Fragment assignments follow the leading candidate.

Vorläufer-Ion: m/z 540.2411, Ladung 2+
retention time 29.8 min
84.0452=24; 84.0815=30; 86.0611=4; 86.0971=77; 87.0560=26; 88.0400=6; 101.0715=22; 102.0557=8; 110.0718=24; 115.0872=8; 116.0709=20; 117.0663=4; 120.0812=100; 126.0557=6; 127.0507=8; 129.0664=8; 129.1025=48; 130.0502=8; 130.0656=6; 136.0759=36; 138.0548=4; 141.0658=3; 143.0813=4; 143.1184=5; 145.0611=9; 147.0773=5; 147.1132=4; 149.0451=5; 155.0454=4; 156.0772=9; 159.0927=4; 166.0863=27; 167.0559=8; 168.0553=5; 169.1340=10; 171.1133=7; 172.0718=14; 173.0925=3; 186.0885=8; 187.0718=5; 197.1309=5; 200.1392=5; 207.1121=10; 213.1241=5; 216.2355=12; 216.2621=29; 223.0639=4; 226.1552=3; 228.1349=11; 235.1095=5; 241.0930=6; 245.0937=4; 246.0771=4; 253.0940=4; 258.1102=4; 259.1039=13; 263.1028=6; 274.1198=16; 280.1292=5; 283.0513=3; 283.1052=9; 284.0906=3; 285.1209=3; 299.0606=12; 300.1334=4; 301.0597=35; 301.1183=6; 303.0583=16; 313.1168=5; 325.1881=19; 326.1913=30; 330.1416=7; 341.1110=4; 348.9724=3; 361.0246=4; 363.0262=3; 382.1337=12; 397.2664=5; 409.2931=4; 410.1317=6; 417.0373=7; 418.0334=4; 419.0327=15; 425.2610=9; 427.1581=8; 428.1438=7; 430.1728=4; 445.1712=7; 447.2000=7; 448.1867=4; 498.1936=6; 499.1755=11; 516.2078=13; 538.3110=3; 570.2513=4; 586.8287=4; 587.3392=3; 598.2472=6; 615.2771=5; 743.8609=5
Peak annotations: 166.0863: y1 +F, 280.1292: y2 +N, 145.0611: b2 +SG, 259.1039: b3 +N, 330.1416: b4 +A, 445.1712: b5 +D, 516.2078: b6 +A, 615.2771: b7 +V, 263.1028: y2-NH3, 447.2000: y4-H2O, 448.1867: y4-NH3, 127.0507: b2-H2O, 241.0930: b3-H2O, 313.1168: b4-NH3, 427.1581: b5-H2O, 428.1438: b5-NH3, 498.1936: b6-H2O, 499.1755: b6-NH3, 598.2472: b7-NH3, 117.0663: a2, 258.1102: ADA internal, 300.1334: QGN internal, 84.0452: imm. Q-NH3, 87.0560: imm. N, 88.0400: imm. D, 101.0715: imm. Q, 120.0812: imm. F
Candidate: SGNADAVQGNF - 0.99
Modified residues: none | Formula: C44H66N14O18 | Explained intensity: 32% | Cleavages seen: 8 of 10 | Source protein: Uncharacterized protein (HERILL_LOCUS5471, A0A7R8UKB6) | Position in protein: 53-63 | Species: Hermetia illucens

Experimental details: Sample origin: Hermetia illucens. Whole larvae collected 24 h after injection were ground in liquid nitrogen and lysed in 8 M urea with protease inhibitor, sonicated and centrifuged; peptides were collected by ultrafiltration and analysed by EASY-nLC 1200 nanoLC-MS/MS on a Q Exactive HF-X. Experimental condition: material: whole larvae; time: fifth-instar larvae, 24 h after challenge; treatment: untreated control; extract: 8 M urea lysate, ultrafiltration filtrate (peptides). The spectra come from peptides that were not subjected to protease digestion. MS2 spectra: HCD, acquired on Q Exactive HF-X.